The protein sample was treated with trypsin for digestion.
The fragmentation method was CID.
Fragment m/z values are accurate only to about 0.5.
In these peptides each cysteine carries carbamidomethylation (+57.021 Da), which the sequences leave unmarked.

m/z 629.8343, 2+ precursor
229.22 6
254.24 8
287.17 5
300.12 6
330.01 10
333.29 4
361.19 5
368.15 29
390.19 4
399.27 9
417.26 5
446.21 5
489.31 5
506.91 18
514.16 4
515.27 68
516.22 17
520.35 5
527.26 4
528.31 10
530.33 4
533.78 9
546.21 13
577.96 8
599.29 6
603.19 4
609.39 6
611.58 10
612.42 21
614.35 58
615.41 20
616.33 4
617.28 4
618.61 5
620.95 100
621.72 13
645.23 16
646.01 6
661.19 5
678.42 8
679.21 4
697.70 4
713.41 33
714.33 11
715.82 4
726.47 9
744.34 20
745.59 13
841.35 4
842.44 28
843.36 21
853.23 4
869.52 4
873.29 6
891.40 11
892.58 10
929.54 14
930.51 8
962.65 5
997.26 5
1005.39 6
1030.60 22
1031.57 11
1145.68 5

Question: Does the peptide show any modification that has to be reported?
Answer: Yes, report a heavy SILAC label on K11.

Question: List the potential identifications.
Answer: LDTSEVVFNTK[Label:13C(6)] [0.99]

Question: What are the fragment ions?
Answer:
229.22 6 b2
254.24 8 y2
287.17 5 unassigned
300.12 6 unassigned
330.01 10 b3
333.29 4 unassigned
361.19 5 unassigned
368.15 29 y3
390.19 4 unassigned
399.27 9 b4-H2O
417.26 5 b4
446.21 5 unassigned
489.31 5 unassigned
506.91 18 y9-H2O++
514.16 4 unassigned
515.27 68 y4
516.22 17 y4 isotope
520.35 5 unassigned
527.26 4 unassigned
528.31 10 unassigned
530.33 4 unassigned
533.78 9 unassigned
546.21 13 b5
577.96 8 unassigned
599.29 6 unassigned
603.19 4 unassigned
609.39 6 unassigned
611.58 10 unassigned
612.42 21 unassigned
614.35 58 y5
615.41 20 y5 isotope
616.33 4 unassigned
617.28 4 unassigned
618.61 5 unassigned
620.95 100 prec-H2O++
621.72 13 unassigned
645.23 16 b6
646.01 6 unassigned
661.19 5 unassigned
678.42 8 unassigned
679.21 4 unassigned
697.70 4 unassigned
713.41 33 y6
714.33 11 y6 isotope
715.82 4 unassigned
726.47 9 unassigned
744.34 20 b7
745.59 13 unassigned
841.35 4 unassigned
842.44 28 y7
843.36 21 unassigned
853.23 4 unassigned
869.52 4 unassigned
873.29 6 unassigned
891.40 11 b8
892.58 10 unassigned
929.54 14 y8
930.51 8 y8 isotope
962.65 5 unassigned
997.26 5 unassigned
1005.39 6 b9
1030.60 22 y9
1031.57 11 y9 isotope
1145.68 5 y10

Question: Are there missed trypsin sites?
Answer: None.

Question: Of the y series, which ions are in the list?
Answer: y2, y3, y4, y5, y6, y7, y8, y9 and y10.

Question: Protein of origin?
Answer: Galectin-7 (Lgals7, O54974), residues 55 to 65.

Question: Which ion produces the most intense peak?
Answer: The peak at m/z 620.95 is prec-H2O++: the whole peptide after loss of water.